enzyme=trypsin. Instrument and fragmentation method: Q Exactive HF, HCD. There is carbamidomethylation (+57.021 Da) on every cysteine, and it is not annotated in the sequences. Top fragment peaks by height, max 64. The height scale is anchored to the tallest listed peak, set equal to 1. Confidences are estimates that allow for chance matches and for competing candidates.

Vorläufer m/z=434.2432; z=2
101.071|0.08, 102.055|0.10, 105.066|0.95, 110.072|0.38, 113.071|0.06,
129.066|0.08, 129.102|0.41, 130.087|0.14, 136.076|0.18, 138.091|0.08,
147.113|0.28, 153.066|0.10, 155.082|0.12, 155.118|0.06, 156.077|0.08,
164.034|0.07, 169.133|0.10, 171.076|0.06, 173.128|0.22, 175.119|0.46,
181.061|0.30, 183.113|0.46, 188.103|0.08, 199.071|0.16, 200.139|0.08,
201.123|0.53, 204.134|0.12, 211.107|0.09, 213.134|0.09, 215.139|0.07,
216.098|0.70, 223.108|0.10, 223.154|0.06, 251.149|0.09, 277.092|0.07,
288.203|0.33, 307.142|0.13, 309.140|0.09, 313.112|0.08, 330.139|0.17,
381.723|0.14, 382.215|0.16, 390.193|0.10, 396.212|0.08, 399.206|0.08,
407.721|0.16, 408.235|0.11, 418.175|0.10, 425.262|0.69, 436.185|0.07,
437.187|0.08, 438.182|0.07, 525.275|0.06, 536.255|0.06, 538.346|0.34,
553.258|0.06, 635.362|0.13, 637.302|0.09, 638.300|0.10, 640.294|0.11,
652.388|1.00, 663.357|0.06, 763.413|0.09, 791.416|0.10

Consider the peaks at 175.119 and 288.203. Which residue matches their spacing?
With a residue mass of 113.084, leucine or isoleucine (L/I) matches the gap of 113.084.

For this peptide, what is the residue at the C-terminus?
Arginine, symbol R.

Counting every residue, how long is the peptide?
A total of 7 residues.

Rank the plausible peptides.
SQNIHIR 0.99

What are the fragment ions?
175.119  y1
288.203  y2
425.262  y3
538.346  y4
652.388  y5
216.098  b2
330.139  b3
408.235  y3-NH3
635.362  y5-NH3
382.215  y6-NH3(2+)
199.071  b2-NH3
313.112  b3-NH3
188.103  a2
223.154  internal IH-CO
251.149  internal IH
101.071  imm Q
110.072  imm H

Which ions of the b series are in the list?
b2 and b3.

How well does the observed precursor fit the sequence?
Using the theoretical m/z of 434.2434, one obtains an error of -0.5 ppm.